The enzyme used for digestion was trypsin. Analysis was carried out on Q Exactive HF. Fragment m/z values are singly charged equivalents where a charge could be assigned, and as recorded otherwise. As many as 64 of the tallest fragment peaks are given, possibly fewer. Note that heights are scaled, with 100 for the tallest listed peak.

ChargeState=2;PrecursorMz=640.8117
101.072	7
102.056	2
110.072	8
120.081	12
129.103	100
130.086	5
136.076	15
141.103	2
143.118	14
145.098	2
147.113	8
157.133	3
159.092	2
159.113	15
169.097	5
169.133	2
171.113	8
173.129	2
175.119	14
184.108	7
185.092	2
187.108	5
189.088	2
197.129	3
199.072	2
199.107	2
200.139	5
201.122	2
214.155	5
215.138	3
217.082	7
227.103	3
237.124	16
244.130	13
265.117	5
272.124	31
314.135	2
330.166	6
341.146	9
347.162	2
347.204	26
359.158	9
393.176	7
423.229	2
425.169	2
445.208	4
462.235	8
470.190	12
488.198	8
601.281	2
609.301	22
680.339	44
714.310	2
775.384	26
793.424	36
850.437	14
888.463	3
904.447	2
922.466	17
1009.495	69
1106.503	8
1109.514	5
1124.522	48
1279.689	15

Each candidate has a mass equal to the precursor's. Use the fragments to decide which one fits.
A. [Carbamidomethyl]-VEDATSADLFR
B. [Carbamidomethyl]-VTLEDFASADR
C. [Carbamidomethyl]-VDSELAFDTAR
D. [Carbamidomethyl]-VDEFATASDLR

C ([Carbamidomethyl]-VDSELAFDTAR).

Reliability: good, 85%
Assignments: 102.06 is imm. E, 120.08 is imm. F, 129.10 is a(1), 175.12 is y(1), 189.09 is internal SE-CO, 199.07 is internal SE-H2O, 217.08 is internal SE, 244.13 is a(2), 272.12 is b(2), 330.17 is internal SEL, 341.15 is b(3)-H2O, 347.20 is y(3), 359.16 is b(3), 445.21 is y(4)-NH3, 462.24 is y(4), 470.19 is b(4)-H2O, 488.20 is b(4), 601.28 is b(5), 609.30 is y(5), 680.34 is y(6), 793.42 is y(7), 904.45 is y(8)-H2O, 922.47 is y(8), 1009.50 is y(9), 1106.50 is b(10), 1124.52 is y(10)